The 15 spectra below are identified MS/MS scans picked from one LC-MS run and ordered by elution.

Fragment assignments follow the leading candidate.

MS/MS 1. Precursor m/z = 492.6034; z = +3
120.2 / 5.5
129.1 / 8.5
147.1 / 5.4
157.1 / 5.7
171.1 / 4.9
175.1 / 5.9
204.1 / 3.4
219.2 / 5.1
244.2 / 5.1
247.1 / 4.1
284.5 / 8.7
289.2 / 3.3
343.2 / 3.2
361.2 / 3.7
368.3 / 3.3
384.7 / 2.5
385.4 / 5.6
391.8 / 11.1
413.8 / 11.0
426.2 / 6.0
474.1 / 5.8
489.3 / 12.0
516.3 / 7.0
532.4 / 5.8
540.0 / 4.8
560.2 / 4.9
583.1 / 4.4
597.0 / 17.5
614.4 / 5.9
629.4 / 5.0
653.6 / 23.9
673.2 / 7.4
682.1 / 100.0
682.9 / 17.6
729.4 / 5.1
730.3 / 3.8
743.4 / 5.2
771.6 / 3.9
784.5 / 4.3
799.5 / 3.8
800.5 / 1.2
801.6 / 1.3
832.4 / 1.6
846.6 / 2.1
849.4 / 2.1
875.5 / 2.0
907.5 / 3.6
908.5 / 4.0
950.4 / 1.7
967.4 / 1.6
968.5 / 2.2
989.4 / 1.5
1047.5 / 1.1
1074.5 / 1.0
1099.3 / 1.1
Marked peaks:
y1-H2O	157.1
b2	171.1
y1	175.1
y2	289.2
y4	489.3
y9++	532.4
y5	560.2
y10++	597.0
y11++	653.6
y12++	682.1
y8	907.5
Likeliest peptide: LGIERPSYASINR, high, 99%
Chemical formula: C64H106N20O20 | Matched intensity: 48% | Bonds covered: 9 of 12 | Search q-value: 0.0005 | Protein match: Tubulin alpha chain-like 3 (Tubal3, Q3UX10)

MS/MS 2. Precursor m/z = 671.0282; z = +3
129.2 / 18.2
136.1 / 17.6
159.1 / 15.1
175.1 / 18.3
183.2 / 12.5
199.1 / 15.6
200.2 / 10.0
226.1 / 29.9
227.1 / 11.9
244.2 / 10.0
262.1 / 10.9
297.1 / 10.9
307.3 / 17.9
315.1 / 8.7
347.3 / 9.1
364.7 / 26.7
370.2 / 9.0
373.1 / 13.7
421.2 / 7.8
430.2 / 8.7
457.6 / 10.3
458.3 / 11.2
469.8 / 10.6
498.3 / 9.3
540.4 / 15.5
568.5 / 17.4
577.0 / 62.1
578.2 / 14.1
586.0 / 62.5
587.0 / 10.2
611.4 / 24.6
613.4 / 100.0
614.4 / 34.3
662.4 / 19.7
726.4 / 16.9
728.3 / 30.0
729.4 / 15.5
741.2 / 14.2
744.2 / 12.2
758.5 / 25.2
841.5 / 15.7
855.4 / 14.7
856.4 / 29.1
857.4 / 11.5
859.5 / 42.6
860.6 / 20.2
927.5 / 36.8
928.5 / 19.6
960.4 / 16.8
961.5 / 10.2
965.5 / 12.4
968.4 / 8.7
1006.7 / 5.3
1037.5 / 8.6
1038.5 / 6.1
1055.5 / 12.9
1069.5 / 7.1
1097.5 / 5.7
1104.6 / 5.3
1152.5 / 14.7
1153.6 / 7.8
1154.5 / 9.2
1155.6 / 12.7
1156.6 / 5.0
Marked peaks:
y1	175.1
y5++	307.3
y6++	364.7
b8++	430.2
b9-H2O++	469.8
b5	498.3
y10++	577.0
b6	611.4
y5	613.4
y5 isotope	614.4
y6	728.3
y6 isotope	729.4
b7	758.5
b8-H2O	841.5
y7	856.4
y7 isotope	857.4
b8	859.5
b8 isotope	860.6
y8	927.5
y8 isotope	928.5
y9-H2O	1037.5
y9	1055.5
y10	1152.5
y10 isotope	1153.6
b11	1155.6
b11 isotope	1156.6
Likeliest peptide: KINAAIFTPQAQDPQNVR, high, 99%
Chemical formula: C88H143N27O27 | Matched intensity: 55% | Bonds covered: 10 of 17 | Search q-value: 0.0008 | Protein match: Unconventional myosin-VIIb (Myo7b, Q99MZ6)

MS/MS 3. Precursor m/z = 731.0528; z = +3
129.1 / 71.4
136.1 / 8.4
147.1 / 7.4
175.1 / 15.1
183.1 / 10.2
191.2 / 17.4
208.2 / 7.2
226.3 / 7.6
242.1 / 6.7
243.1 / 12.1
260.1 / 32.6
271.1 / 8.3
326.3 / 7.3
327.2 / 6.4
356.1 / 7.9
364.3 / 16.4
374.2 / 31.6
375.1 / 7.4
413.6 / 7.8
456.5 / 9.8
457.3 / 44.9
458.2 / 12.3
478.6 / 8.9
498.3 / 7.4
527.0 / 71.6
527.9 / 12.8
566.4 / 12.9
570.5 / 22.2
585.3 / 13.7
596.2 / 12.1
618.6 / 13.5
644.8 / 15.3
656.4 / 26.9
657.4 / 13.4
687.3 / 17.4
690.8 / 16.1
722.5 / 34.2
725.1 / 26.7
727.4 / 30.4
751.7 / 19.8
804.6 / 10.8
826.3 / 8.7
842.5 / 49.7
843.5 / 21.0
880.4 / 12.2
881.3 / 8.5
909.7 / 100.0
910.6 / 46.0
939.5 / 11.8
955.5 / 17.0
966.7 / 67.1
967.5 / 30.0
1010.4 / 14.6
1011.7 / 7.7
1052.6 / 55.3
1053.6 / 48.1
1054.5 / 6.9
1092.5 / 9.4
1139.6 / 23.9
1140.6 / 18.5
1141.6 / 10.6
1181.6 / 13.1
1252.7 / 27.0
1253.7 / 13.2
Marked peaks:
y1	175.1
b2-H2O	242.1
b2-NH3	243.1
b2	260.1
b3-H2O	356.1
y7++	364.3
b3	374.2
b3 isotope	375.1
b7++	413.6
y4	457.3
y4 isotope	458.2
y10++	527.0
b10++	570.5
y5	585.3
y18+++	644.8
y6	656.4
y6 isotope	657.4
parent-H2O+++	725.1
y7	727.4
y14++	751.7
b7	826.3
y8	842.5
y8 isotope	843.5
y17++	909.7
b8	939.5
y9	955.5
y18++	966.7
b9	1010.4
y10	1052.6
b10	1139.6
b10 isotope	1140.6
y11	1181.6
y12	1252.7
y12 isotope	1253.7
Likeliest peptide: MKNPFAHLAEPLDAAQPGKR, high, 99%
Chemical formula: C97H155N29O27S | Matched intensity: 64% | Bonds covered: 14 of 19 | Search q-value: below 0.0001 | Protein match: Cytoplasmic aconitate hydratase (Aco1, P28271)

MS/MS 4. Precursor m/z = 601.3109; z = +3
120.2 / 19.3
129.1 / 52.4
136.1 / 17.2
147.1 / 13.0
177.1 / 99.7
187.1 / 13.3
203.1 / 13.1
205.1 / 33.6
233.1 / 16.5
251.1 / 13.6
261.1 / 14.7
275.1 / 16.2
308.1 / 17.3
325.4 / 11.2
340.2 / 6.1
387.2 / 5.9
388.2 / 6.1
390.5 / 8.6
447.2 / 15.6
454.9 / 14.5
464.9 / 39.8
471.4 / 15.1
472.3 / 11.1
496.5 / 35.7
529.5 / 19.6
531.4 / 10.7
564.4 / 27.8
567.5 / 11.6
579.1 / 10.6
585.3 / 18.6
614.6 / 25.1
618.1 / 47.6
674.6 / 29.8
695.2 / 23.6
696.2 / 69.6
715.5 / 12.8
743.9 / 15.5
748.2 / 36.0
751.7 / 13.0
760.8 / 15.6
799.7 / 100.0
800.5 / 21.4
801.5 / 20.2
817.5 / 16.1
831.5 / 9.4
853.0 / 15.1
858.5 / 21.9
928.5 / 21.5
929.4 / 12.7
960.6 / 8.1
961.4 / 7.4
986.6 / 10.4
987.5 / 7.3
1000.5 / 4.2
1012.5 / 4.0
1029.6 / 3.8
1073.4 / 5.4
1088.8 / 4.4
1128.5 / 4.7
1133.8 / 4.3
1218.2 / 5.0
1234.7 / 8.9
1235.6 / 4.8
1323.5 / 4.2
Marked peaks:
immonium F	120.2
y1-H2O	129.1
y1	147.1
a2	177.1
b2-H2O	187.1
b2	205.1
y2	275.1
b3	308.1
y4	471.4
y9++	567.5
y10++	618.1
y11++	674.6
y12++	748.2
y13++	799.7
y7	858.5
y8	986.6
y8 isotope	987.5
b9	1073.4
y9	1133.8
y10	1234.7
y10 isotope	1235.6
Likeliest peptide: GFCFITFKEEEPVKK, fairly high, 90%
Protein match: Heterogeneous nuclear ribonucleoprotein D0 (Hnrnpd, Q60668)

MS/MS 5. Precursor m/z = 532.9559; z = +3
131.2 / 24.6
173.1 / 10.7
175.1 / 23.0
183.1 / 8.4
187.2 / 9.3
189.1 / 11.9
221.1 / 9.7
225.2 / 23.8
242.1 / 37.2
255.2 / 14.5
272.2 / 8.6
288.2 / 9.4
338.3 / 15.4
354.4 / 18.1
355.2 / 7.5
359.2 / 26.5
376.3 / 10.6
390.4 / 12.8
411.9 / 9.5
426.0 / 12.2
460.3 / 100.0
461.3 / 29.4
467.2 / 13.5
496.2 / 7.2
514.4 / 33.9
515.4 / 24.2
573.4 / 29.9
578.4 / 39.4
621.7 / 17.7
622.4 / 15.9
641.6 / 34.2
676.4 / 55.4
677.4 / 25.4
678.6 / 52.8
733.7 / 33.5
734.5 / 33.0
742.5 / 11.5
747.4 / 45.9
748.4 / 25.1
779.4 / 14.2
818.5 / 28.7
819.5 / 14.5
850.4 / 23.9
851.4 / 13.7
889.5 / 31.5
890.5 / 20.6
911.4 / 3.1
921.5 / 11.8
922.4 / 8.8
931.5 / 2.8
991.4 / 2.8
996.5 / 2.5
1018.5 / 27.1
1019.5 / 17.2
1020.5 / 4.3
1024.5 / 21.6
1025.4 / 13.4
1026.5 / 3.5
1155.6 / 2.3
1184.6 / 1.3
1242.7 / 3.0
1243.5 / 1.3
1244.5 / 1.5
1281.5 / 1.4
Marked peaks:
y1	175.1
b2-NH3	225.2
b2	242.1
y2	288.2
b3-NH3	338.3
y3	359.2
b7++	390.4
b8++	426.0
y4	460.3
y5	573.4
y11++	578.4
y12++	621.7
y6	676.4
y6 isotope	677.4
y13++	678.6
y14++	742.5
y7	747.4
y7 isotope	748.4
b7	779.4
y8	818.5
y8 isotope	819.5
b8	850.4
b8 isotope	851.4
y9	889.5
y9 isotope	890.5
b9	921.5
b9 isotope	922.4
a10	996.5
y10	1018.5
y10 isotope	1019.5
b10	1024.5
b10 isotope	1025.4
y11	1155.6
y12	1242.7
y12 isotope	1243.5
Likeliest peptide: LQISHEAAACITALR, fairly high, 90%
Protein match: ATP-dependent RNA helicase A (Dhx9, E9QNN1)

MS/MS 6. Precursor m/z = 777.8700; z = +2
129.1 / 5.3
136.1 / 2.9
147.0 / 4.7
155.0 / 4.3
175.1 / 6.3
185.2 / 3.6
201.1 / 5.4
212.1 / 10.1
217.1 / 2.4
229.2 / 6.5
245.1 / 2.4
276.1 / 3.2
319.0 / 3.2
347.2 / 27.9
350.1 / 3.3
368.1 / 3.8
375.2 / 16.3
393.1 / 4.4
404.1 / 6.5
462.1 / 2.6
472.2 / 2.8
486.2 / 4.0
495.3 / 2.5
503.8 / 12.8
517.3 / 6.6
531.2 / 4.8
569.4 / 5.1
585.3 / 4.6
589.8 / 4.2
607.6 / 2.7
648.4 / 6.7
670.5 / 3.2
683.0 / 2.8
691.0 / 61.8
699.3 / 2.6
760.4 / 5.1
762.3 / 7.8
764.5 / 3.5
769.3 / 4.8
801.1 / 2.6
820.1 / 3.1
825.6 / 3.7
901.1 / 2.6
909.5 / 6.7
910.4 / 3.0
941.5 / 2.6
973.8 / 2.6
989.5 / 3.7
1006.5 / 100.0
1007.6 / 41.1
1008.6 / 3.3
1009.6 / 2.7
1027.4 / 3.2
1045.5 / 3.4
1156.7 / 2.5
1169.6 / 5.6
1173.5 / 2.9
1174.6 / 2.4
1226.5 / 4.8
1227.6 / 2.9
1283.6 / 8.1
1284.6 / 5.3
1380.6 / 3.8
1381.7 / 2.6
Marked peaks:
immonium Y	136.1
a2	147.0
y2	276.1
b5-H2O	368.1
y3	404.1
y8++	503.8
y4	517.3
b6-H2O	531.2
y9++	585.3
y5	648.4
y12++	691.0
y6	762.3
y7	909.5
y7 isotope	910.4
y8-NH3	989.5
y8	1006.5
y8 isotope	1007.6
y9	1169.6
y10	1226.5
y10 isotope	1227.6
y11	1283.6
y11 isotope	1284.6
Likeliest peptide: SSPGGYPFNMIQTR, high, 99%
Chemical formula: C68H103N19O21S | Matched intensity: 62% | Bonds covered: 11 of 13 | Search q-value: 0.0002 | Protein match: Dimethylaniline monooxygenase [N-oxide-forming] 4 (Fmo4, Q8VHG0)

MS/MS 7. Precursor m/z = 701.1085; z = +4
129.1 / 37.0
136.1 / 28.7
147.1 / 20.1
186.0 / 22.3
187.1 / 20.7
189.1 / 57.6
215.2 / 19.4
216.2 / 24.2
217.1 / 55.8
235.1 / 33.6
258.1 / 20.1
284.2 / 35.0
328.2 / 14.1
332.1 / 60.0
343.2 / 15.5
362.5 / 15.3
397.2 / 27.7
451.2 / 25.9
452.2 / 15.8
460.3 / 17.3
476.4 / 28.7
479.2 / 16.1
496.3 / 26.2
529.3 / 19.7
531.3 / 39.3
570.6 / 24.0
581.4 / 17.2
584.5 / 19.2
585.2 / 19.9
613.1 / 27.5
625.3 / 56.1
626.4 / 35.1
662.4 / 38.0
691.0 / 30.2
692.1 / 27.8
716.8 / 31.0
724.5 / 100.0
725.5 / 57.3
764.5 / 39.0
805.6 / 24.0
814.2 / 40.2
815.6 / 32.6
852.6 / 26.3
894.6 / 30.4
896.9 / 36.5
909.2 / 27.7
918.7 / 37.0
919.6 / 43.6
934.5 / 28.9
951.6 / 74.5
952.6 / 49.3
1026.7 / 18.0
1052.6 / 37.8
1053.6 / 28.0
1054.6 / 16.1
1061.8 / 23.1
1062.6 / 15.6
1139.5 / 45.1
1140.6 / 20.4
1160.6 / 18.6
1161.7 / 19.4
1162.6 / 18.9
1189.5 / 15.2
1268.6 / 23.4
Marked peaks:
y1-H2O	129.1
y1	147.1
a2	189.1
b2	217.1
y2	284.2
b3	332.1
y3	397.2
a4	451.2
y9++	476.4
b4	479.2
y4	496.3
y5	625.3
y6	724.5
y6 isotope	725.5
y8	894.6
y25+++	896.9
y17++	918.7
y9-NH3	934.5
y9	951.6
y9 isotope	952.6
y10	1052.6
y10 isotope	1053.6
y20++	1061.8
y11	1139.5
y11 isotope	1140.6
y12	1268.6
Likeliest peptide: ICDFSNASKPQTIQESTGGIVEVLHK, fairly high, 90%
Protein match: Peroxisomal multifunctional enzyme type 2 (Hsd17b4, P51660)

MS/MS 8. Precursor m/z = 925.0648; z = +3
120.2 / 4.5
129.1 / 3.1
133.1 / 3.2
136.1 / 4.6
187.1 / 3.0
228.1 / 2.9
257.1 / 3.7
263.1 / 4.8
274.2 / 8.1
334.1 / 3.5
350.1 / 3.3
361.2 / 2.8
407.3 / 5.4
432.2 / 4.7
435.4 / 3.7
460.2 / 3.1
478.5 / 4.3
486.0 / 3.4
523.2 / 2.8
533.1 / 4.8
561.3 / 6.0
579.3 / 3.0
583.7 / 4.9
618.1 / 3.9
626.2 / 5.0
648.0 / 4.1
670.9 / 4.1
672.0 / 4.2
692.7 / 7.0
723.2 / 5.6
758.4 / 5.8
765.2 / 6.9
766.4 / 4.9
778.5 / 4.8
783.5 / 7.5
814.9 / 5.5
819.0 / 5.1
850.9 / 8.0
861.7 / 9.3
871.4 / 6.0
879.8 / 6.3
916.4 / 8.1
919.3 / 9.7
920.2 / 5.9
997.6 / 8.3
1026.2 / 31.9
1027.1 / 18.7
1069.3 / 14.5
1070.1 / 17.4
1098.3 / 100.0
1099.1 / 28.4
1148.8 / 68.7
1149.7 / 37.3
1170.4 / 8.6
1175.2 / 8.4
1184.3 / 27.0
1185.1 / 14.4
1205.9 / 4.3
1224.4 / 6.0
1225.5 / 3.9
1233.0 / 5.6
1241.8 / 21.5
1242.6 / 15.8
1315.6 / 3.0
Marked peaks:
immonium F	120.2
immonium Y	136.1
b3-H2O	274.2
b4	407.3
y8++	435.4
b5-H2O	460.2
b6-H2O	561.3
b6	579.3
b8	723.2
y15++	814.9
parent-H2O+++	919.3
y18++	997.6
y19++	1026.2
y20++	1069.3
y21++	1098.3
y22++	1148.8
y23-H2O++	1175.2
y23++	1184.3
y24++	1241.8
Likeliest peptide: GSFDATGSGFSMTFSSSSYSSSGYGRR, fairly high, 90%
Chemical formula: C117H169N33O44S | Matched intensity: 51% | Bonds covered: 9 of 26 | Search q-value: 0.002 | Protein match: Plectin (Plec, Q9QXS1)

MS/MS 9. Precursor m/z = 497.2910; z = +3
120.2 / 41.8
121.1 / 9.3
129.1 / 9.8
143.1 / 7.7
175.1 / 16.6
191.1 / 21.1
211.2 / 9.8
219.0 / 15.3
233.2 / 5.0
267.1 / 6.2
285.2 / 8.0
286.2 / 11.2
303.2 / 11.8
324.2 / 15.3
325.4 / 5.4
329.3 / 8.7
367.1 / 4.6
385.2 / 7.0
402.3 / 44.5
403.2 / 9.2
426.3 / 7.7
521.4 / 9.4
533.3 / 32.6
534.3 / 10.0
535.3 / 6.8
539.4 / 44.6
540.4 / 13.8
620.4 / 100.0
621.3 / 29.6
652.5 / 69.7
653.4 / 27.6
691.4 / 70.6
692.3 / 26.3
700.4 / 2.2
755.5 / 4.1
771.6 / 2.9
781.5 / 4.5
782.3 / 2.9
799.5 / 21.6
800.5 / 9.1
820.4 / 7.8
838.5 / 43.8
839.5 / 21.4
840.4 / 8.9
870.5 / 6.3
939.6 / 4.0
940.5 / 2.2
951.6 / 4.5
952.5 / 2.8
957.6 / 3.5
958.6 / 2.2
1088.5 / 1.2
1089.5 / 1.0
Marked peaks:
immonium F	120.2
y1	175.1
y4++	267.1
y2-H2O	285.2
y2-NH3	286.2
y2	303.2
b3	329.3
y3-NH3	385.2
y3	402.3
y3 isotope	403.2
b4	426.3
b5-H2O	521.4
y4	533.3
y4 isotope	534.3
b5	539.4
b5 isotope	540.4
y5	620.4
y5 isotope	621.3
b6	652.5
b6 isotope	653.4
y6	691.4
y6 isotope	692.3
b7-H2O	781.5
b7-H2O isotope	782.3
b7	799.5
b7 isotope	800.5
y7-H2O	820.4
y7	838.5
y7 isotope	839.5
b8	870.5
b9-H2O	939.6
b9-H2O isotope	940.5
y8	951.6
y8 isotope	952.5
b9	957.6
b9 isotope	958.6
b10	1088.5
b10 isotope	1089.5
Likeliest peptide: KTVPLLFASMVQR, high, 99%
Chemical formula: C68H116N18O17S | Matched intensity: 85% | Bonds covered: 10 of 12 | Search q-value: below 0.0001 | Protein match: Long-chain fatty acid transport protein 4 (Slc27a4, Q91VE0)

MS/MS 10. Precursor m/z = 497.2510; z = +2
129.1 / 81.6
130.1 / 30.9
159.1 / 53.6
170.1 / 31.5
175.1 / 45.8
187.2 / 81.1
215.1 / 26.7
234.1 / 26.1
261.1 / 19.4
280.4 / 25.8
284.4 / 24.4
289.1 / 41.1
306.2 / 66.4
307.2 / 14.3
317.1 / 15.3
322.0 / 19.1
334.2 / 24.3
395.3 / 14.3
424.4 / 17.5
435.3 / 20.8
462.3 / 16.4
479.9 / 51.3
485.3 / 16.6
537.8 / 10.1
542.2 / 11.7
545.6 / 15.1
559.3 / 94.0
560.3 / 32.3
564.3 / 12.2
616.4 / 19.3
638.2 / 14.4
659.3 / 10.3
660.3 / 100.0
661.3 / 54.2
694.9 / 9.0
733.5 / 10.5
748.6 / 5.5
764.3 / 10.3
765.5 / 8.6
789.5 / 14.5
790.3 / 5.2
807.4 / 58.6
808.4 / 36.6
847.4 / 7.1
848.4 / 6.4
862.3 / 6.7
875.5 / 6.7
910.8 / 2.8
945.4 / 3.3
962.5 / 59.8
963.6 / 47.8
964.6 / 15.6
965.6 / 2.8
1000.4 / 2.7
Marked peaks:
y1	175.1
y4++	280.4
a2	306.2
b2-NH3	317.1
b2	334.2
y6-H2O++	395.3
b3	435.3
y3	462.3
y4-NH3	542.2
y4	559.3
y4 isotope	560.3
y5	660.3
y5 isotope	661.3
y6	807.4
y6 isotope	808.4
Likeliest peptide: WFTPWTR, high, 99%
Chemical formula: C50H64N12O10 | Matched intensity: 42% | Bonds covered: 5 of 6 | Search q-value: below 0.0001 | Protein match: Glutamine-dependent NAD(+) synthetase (Nadsyn1, Q711T7)

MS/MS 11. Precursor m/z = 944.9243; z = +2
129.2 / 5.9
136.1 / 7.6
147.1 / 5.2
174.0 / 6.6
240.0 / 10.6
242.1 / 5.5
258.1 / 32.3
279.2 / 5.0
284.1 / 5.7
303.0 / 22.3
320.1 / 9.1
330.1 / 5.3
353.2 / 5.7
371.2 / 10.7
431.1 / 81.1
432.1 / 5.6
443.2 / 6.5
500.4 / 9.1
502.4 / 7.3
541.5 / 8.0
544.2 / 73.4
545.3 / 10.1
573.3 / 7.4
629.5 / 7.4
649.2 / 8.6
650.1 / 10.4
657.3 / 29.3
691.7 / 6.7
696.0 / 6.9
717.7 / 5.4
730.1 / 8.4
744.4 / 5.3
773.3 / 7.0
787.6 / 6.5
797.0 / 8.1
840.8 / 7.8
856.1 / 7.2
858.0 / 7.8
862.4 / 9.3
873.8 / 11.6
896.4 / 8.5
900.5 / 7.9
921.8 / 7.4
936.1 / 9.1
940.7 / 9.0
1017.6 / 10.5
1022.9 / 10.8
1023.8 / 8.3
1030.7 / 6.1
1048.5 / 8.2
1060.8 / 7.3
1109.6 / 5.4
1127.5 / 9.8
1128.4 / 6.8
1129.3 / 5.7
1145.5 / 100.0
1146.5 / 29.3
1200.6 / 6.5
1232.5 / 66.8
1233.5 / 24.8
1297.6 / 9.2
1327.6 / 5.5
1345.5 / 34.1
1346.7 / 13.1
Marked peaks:
y1-H2O	129.2
y1	147.1
b1	174.0
y2	284.1
b2	303.0
y3-H2O	353.2
y3	371.2
b3	431.1
b3 isotope	432.1
y4	500.4
b4	544.2
b4 isotope	545.3
y10++	573.3
b5	657.3
y13++	730.1
b6	744.4
a8	900.5
parent-H2O++	936.1
y9	1048.5
y10-H2O	1127.5
y10	1145.5
y10 isotope	1146.5
y11	1232.5
y11 isotope	1233.5
y12-H2O	1327.6
y12	1345.5
y12 isotope	1346.7
Likeliest peptide: (ac)-MEQLLSPSNMSEESHK, high, 99%
Chemical formula: C77H125N21O30S2 | Matched intensity: 66% | Bonds covered: 11 of 15 | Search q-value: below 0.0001 | Protein match: Interferon induced protein with tetratricopeptide repeats 1B like 2 (Ifit1bl2, Q3U687)

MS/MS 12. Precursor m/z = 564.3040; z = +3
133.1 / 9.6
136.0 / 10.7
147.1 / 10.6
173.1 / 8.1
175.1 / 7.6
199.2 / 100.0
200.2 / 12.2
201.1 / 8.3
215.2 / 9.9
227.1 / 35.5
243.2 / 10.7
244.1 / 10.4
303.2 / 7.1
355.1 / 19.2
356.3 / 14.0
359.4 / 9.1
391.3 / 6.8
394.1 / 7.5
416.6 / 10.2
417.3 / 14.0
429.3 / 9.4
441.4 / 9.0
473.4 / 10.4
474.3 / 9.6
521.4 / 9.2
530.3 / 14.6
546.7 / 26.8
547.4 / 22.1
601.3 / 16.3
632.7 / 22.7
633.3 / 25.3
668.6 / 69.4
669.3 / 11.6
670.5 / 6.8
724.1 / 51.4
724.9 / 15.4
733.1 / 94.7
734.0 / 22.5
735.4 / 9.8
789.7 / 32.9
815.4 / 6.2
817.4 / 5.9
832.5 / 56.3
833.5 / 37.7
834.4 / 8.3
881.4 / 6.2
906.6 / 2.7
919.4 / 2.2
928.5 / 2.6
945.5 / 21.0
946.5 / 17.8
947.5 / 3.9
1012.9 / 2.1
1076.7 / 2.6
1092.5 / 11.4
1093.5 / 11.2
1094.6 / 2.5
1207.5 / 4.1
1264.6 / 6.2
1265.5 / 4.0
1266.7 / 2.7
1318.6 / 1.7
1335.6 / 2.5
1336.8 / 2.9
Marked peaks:
y1	147.1
a2	199.2
b2	227.1
y2	303.2
y3	417.3
y8++	473.4
y4	530.3
y9++	546.7
y5	601.3
y11++	632.7
y12++	668.6
y13-H2O++	724.1
y13++	733.1
y14++	789.7
y7-NH3	815.4
y7	832.5
y7 isotope	833.5
y8-NH3	928.5
y8	945.5
y9	1092.5
y10	1207.5
y11	1264.6
y11 isotope	1265.5
y12	1335.6
Likeliest peptide: LLEAGDFICQALNRK, fairly high, 90%
Protein match: Hydroxymethylglutaryl-CoA lyase, mitochondrial (Hmgcl, P38060)

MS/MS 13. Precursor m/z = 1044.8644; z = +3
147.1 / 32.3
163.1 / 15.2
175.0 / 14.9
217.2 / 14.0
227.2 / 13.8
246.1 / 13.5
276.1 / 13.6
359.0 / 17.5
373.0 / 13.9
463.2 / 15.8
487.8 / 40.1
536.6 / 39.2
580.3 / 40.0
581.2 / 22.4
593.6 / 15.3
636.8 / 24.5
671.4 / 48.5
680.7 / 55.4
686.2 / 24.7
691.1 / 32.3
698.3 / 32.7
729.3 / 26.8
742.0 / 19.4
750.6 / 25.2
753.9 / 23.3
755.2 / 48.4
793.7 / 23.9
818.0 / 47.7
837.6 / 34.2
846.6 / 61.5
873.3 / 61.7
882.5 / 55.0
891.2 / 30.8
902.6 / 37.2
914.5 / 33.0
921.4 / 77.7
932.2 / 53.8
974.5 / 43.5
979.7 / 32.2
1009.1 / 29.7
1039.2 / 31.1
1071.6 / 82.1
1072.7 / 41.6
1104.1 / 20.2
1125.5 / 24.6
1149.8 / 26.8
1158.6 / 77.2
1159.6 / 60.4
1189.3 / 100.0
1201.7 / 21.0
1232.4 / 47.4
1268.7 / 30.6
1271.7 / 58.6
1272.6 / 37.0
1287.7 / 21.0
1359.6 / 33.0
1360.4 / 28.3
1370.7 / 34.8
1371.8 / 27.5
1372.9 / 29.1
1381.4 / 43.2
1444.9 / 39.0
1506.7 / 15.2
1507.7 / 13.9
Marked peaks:
y1	147.1
y2 or a3	246.1
y8++	487.8
y11++	636.8
y12++	686.2
b15++	753.9
b16++	818.0
y7 or b17-H2O++	837.6
b17++	846.6
y25+++	891.2
y8	974.5
parent-H2O+++	1039.2
y9	1071.6
y9 isotope	1072.7
y10	1158.6
y10 isotope	1159.6
b12	1201.7
y11	1271.7
y11 isotope	1272.6
b25++	1287.7
b14	1359.6
b14 isotope	1360.4
y12	1370.7
y12 isotope	1371.8
b15	1506.7
b15 isotope	1507.7
Likeliest peptide: SGEGMGIRLDNASAFQGAVISPHYDSLLVK, high, 99%
Chemical formula: C137H218N38O44S | Matched intensity: 43% | Bonds covered: 13 of 29 | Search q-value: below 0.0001

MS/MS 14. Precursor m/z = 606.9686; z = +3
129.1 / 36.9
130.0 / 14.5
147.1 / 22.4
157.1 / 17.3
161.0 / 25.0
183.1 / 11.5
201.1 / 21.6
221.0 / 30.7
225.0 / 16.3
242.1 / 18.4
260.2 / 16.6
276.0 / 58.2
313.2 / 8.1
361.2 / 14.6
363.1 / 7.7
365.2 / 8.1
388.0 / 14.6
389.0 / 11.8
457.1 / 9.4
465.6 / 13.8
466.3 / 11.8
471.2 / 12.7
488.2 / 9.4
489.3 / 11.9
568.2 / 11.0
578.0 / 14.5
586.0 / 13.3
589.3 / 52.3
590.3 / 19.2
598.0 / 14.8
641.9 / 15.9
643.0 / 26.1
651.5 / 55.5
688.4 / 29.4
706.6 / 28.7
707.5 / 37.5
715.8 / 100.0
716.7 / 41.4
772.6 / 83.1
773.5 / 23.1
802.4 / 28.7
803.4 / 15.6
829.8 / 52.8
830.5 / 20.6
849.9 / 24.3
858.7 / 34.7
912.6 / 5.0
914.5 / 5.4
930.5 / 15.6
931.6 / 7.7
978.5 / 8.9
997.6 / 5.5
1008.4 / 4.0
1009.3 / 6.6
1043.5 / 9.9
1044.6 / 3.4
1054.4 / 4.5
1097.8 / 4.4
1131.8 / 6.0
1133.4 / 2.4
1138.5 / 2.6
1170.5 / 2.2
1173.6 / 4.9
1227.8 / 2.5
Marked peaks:
y1-H2O	129.1
y1	147.1
b2	161.0
y2-H2O	242.1
y2	260.2
b3	276.0
y8++	465.6
y4-NH3	471.2
y4	488.2
y10-H2O++	578.0
y5	589.3
y5 isotope	590.3
y11++	651.5
y6	688.4
y12++	715.8
y13++	772.6
y7	802.4
y7 isotope	803.4
y14++	829.8
y15++	858.7
y8-H2O	912.6
y8	930.5
y8 isotope	931.6
y9	1043.5
y9 isotope	1044.6
Likeliest peptide: CGDLEEELKNVTNNLK, fairly high, 90%
Protein match: Tropomyosin alpha-4 chain (Tpm4, Q6IRU2)

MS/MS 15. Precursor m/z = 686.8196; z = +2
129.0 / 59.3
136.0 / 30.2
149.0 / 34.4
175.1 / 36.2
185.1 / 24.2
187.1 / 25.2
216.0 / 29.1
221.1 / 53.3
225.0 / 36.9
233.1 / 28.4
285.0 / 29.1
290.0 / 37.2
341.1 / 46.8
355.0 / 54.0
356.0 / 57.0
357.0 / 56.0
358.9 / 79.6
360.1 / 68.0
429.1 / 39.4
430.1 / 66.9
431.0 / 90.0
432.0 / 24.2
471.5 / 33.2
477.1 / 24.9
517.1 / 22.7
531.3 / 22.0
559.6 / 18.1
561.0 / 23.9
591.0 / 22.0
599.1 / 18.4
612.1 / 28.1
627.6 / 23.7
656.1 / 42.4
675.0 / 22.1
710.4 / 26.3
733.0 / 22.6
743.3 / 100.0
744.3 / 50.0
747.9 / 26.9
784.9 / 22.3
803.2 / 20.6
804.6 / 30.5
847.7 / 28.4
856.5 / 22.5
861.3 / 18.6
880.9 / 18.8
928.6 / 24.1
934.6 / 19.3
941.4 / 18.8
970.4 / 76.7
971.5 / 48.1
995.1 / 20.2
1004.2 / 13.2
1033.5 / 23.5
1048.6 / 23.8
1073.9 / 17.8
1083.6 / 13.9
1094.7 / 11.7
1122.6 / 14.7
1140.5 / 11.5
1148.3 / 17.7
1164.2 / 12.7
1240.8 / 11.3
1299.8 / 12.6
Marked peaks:
immonium Y	136.0
y1	175.1
b2	233.1
b3	290.0
y7++	429.1
b5	517.1
y4	599.1
b6-H2O	612.1
y5	656.1
y6	743.3
y6 isotope	744.3
y7	856.5
y8	970.4
y8 isotope	971.5
y9	1083.6
y10	1140.5
Likeliest peptide: CEGINISGNFYR, fairly high, 90%

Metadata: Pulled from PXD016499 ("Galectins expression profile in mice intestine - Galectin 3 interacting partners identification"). The sample analysed here came from Mus musculus. Sample details: strain: C57BL/6; material: jejunum enterocytes. The digestion used trypsin. Dissociation method: HCD. Fragment tolerance: 0.5 m/z.